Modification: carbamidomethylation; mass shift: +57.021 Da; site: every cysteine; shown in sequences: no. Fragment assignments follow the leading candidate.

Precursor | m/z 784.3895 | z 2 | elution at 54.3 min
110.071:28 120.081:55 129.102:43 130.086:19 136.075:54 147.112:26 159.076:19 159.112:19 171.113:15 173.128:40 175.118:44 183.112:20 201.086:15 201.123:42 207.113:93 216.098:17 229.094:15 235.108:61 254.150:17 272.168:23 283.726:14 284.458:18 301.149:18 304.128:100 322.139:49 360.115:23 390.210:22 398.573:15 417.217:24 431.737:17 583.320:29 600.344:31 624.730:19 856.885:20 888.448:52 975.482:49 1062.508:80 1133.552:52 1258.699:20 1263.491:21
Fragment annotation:
mz,ion
175.118,y1
390.210,y3
600.344,y5
888.448,y8
975.482,y9
1062.508,y10
1133.552,y11
235.108,b2
322.139,b3
583.320,y5-NH3
304.128,b3-H2O
417.217,b4-H2O
207.113,a2
159.076,int. AS
173.128,int. SL-CO
183.112,int. SL-H2O
201.123,int. SL
216.098,int. SQ
120.081,F immonium
ID: SFSLASSSNSPISQR
Match probability: 99%
PTMs: none | Precursor error: +0.4 ppm | Intensity explained: 66% | Protein's organism: Homo sapiens | Residues whose order the peaks leave open: S1-F2, S8-S10, P11-I12, S13-Q14

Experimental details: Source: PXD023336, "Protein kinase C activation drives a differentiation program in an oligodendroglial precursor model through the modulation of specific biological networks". In terms of species, the sample is from Homo sapiens. Sample details: strain: MO3.13 oligodendroglial cell line; material: cells; treatment: untreated control; medium: DMEM high glucose with 10% FBS. The peptides come from proteins digested with trypsin. Data were collected with HCD fragmentation on Q Exactive.